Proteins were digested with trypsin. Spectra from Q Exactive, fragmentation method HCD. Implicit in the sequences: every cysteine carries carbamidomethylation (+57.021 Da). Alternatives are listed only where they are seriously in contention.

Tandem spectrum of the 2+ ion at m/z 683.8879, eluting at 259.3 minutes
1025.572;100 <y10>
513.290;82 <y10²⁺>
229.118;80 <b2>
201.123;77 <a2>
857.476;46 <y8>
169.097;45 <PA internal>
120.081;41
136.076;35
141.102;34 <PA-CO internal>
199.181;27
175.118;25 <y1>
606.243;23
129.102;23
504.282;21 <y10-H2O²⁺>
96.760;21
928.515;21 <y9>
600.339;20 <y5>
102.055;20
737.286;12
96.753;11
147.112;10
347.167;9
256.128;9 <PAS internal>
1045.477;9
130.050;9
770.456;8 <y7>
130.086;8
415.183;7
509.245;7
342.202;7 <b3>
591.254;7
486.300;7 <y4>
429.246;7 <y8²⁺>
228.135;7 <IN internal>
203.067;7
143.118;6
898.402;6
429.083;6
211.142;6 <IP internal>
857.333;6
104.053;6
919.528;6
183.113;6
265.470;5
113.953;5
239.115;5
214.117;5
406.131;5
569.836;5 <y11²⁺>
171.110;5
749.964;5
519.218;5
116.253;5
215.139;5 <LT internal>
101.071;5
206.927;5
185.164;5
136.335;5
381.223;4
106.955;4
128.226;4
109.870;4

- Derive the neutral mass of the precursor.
  1365.761 Da, calculated as (m/z − 1.00728) × 2.

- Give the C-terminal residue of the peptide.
  Arginine, R.

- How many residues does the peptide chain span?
  Its length is 13 residues.

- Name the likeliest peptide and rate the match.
  DLIPASGINPLTR
How sure: 0.99